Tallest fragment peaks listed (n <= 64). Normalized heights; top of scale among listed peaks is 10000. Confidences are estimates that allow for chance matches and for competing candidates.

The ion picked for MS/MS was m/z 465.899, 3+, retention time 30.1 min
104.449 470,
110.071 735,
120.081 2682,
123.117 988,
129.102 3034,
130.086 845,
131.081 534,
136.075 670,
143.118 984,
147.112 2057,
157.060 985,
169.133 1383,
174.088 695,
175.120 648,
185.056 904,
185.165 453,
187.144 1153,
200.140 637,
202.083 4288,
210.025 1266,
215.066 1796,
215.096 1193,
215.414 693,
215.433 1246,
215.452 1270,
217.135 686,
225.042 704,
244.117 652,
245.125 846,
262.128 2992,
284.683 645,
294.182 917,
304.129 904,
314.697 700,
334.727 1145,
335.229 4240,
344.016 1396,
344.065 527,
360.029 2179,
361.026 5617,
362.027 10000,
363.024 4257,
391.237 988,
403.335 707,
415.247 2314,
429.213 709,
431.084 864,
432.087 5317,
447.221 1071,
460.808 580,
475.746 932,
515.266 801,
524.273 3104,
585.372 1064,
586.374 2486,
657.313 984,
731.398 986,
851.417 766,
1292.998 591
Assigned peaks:
147.11,y1
294.18,y2
391.24,y3
851.42,y7
475.75,y8 2+
524.27,y9 2+
202.08,b2
129.10,y1-H2O
130.09,y1-NH3
515.27,y9-H2O 2+
185.06,b2-NH3
174.09,a2
657.31,int. PVGHHE
110.07,imm H
120.08,imm F
Leading candidate: SNFPVGHHEPFK (prob. 0.99)
Calculated monoisotopic mass: 1394.6731 Da
Backbone bonds with an ion: 7 of 11
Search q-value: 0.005
Protein match: Cell division control protein 25 (CDC25, P04821)
Protein positions: 951-962
Residues the ladder does not order: S1-N2, G6-E9

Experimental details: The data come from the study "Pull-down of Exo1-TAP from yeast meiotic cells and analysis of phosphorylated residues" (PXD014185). The sample analysed here came from Saccharomyces cerevisiae. Recorded for this sample: strain: VBD2070; material: meiotic cells; genotype: ndt80 deletion, Exo1-TAP, inducible CDC5; treatment: CDC5 induction; time: 8 h 15 min in meiosis (1 h 15 min after CDC5 induction); medium: sporulation medium; extract: Exo1-TAP pull-down, excised gel band. Proteins were digested with trypsin. Tandem mass spectra were obtained on Q Exactive HF-X by means of HCD fragmentation.